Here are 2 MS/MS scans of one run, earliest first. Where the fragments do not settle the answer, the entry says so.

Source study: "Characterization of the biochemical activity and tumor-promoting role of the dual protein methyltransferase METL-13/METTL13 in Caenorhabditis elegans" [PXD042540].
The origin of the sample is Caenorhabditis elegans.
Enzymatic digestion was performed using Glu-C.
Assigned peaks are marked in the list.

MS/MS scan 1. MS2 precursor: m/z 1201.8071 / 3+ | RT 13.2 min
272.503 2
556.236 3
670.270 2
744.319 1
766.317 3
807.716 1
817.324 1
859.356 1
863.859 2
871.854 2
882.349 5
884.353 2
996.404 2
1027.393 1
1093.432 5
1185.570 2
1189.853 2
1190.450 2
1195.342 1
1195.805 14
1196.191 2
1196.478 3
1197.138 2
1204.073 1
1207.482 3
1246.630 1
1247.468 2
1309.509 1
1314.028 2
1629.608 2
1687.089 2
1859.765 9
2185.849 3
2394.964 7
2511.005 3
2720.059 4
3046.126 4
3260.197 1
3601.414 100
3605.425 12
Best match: unassigned

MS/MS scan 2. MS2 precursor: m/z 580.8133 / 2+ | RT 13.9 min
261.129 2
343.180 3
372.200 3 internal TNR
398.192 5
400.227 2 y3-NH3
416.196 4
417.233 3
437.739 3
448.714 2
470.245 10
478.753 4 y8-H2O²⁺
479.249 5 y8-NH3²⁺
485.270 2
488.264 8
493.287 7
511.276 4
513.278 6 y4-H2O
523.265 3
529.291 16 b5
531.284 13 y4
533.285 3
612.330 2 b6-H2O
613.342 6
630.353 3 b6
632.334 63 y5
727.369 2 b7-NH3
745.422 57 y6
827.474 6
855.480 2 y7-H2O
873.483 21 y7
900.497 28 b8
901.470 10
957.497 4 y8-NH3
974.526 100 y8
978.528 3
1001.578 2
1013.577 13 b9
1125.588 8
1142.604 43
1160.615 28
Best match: SVTQLTNRIE [98%]
Bond coverage: 7 of 9
Protein match: Nanos-type domain-containing protein (nos-3, A0A7R9XMZ3)
Residues: 618-627